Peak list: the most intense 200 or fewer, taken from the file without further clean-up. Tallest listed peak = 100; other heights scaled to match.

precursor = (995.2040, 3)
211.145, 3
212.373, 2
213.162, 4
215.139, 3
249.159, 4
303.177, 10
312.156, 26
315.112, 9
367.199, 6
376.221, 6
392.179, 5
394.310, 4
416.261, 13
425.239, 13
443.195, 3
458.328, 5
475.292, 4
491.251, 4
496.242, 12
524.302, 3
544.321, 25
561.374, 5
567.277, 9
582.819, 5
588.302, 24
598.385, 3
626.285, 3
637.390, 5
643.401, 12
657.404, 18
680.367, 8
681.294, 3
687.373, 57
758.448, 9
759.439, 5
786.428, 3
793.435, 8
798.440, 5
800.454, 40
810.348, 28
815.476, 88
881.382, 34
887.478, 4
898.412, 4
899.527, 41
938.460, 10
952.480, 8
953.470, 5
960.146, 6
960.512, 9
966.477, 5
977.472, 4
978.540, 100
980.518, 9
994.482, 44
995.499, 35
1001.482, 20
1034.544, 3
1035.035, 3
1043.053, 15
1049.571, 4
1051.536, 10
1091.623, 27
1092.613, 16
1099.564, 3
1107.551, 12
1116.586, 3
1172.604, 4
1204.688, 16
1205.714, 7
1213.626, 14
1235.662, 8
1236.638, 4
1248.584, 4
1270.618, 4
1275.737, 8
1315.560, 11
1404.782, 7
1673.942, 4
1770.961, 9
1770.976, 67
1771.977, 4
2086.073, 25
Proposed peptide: IVPVDIYVPGC(cam)PPTAEALLYGTLQLQR
Confidence: 99%
Mods: carbamidomethylation on C11; Chemical formula: C137H219N33O39S; Monoisotopic mass: 2982.5889 Da; Mass error: +0.4 ppm; Bonds covered: 18 of 26; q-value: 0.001; Observed mass: 2982.590 Da
Peak assignments: 978.540 -> y8, 815.476 -> y7, 1770.976 -> y16, 687.373 -> int PVDIYV, 899.527 -> b8, 800.454 -> b7, 1091.623 -> y9, 312.156 -> int PVD, 544.321 -> y4, 588.302 -> int PVDIY, 657.404 -> y5, 1204.688 -> y10, 1043.053 -> y19^2+, 1213.626 -> b11, 425.239 -> int PVDI, 416.261 -> y3, 496.242 -> int PPTAE, 303.177 -> y2, 567.277 -> int PPTAEA, 315.112 -> int PGC(cam), 960.512 -> y8-H2O, 758.448 -> y6, 1275.737 -> y11, 1404.782 -> y12, 367.199 -> int PPTA, 376.221 -> int IYV, 637.390 -> b6, 392.179 -> int DIY, 798.440 -> y7-NH3, 1771.977 -> y16 isotope, 1673.942 -> y15, 213.162 -> b2, 491.251 -> int VDIY, 215.139 -> int TL, 1034.544 -> y19-NH3^2+, 524.302 -> b5

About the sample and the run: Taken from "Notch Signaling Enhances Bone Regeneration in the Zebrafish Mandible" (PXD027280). Species: Danio rerio. Homogenized mandible tissue protein (200 µg) digested by FASP with LysC and trypsin, C18 desalted; nanoUPLC 180 min reversed-phase gradient on Q Exactive HF, positive ESI, Top15 data-dependent HCD. Sample conditions: material: regenerating mandible tissue. Proteolysis was carried out with trypsin. Instrument for these spectra: Q Exactive HF. Charge deconvolution was applied to those fragments whose charge was readable.